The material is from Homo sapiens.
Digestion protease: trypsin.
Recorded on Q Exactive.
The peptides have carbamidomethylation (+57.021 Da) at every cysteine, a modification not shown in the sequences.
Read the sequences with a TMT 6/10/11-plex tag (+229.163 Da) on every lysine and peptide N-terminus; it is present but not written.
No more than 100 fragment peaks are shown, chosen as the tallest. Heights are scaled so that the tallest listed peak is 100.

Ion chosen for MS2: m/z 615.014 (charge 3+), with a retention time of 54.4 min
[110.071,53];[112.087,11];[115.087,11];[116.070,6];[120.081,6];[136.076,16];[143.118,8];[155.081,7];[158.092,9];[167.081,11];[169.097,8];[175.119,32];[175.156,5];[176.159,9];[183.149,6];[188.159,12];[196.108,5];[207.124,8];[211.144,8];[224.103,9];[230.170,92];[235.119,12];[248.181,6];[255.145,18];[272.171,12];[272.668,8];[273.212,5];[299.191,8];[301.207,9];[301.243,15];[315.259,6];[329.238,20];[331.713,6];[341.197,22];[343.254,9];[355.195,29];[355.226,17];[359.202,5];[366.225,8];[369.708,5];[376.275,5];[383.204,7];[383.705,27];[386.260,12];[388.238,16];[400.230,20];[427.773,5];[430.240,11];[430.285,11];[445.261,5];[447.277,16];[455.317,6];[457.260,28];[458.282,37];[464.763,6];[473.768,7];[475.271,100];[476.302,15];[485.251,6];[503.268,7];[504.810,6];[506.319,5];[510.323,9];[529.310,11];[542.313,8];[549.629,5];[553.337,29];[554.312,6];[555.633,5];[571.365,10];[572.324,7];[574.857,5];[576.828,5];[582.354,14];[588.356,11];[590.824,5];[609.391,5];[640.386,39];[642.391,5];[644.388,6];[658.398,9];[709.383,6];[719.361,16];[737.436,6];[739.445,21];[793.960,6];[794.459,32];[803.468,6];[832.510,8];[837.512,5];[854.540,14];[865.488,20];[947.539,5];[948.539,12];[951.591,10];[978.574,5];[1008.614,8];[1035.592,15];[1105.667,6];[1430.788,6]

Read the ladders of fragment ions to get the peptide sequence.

The precursor's neutral mass is 1842.020 Da, given m/z 615.014 and charge 3+.

The y series is read from the C-terminus and starts from water plus a proton (19.018):
y1 175.119: +156.101 = R
y? 400.230: +225.111 = a gap (could be P + Q, in either order)
y? 854.540: +454.310 = a gap (could be K(+229.16) + P, in either order)
y? 951.591: +97.051 = P
y? 1008.614: +57.023 = G
y? 1105.667: +97.053 = P
Last y ion to MH+: 737.36 = unidentified residues

Starting from a proton (1.007), the b series reads from the N-terminus:
b1 329.238: +328.231 = V with the terminal +229.16
b2 458.282: +129.044 = E
b3 571.365: +113.083 = L/I

The complement of y 1105.667 lies 167.00 from b 571.365: S(+79.97)

From these steps alone: VELS[Phospho]PGP(454.310 Da)(225.111 Da)R. Any L could be I.

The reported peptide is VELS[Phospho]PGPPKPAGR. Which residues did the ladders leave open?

PK[TMT6plex] weighs 454.311, for the gap of 454.310.
PAG weighs 225.111, for the gap of 225.111.
Calculated mass 1842.017 Da; observed 1842.020 Da.

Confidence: near certain, 99%
What each peak is:
112.087: immonium R-NH3
158.092: y1-NH3
175.119: y1
230.170: tag ion
301.243: a1
329.238: b1
383.204: y4-NH3
400.230: y4
427.773: y6++
430.285: a2
458.282: b2
476.302: y7++
504.810: y8++
553.337: y9++
571.365: b3
582.354: parent-H3PO4+++
609.391: internal GPPK
640.386: b4-H3PO4
644.388: y11-H3PO4++
737.436: b5-H3PO4
794.459: b6-H3PO4
837.512: y6-NH3
854.540: y6
951.591: y7
1008.614: y8
1105.667: y9